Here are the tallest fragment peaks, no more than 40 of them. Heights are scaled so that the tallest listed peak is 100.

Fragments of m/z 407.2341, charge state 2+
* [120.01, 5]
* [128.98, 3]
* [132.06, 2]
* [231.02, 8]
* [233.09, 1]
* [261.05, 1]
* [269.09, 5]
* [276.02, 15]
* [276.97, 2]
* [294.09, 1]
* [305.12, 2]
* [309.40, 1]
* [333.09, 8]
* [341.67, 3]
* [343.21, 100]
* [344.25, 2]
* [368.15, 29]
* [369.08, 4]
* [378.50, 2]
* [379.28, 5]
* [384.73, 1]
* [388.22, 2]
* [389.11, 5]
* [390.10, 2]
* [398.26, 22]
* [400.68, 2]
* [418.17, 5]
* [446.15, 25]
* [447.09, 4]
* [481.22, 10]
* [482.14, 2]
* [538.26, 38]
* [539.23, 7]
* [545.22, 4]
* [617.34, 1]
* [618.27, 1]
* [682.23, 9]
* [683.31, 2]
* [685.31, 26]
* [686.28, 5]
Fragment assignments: 120.01 F immonium, 128.98 b2, 132.06 y1, 269.09 y2, 276.02 b3, 333.09 b4, 343.21 y6^2+, 368.15 y3, 369.08 y3 isotope, 398.26 p-18^2+, 418.17 a5, 446.15 b5, 447.09 b5 isotope, 481.22 y4, 482.14 y4 isotope, 538.26 y5, 539.23 y5 isotope, 545.22 b6, 682.23 b7, 683.31 b7 isotope, 685.31 y6, 686.28 y6 isotope
Assignment: GAFGIVHL
Reliability: secure, 99%
Modifications: none | Molecular formula: C39H60N10O9 | Precursor mass error: -1.0 ppm | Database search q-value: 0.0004 | Order not fixed by the main ion series: G1-A2

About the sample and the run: Experimental condition: run type: standard; material: synthetic tryptic peptide pool. Acquired on Orbitrap Fusion ETD with CID. The fragment scans are low resolution (about ±0.5 m/z). Origin: chemical peptide synthesis.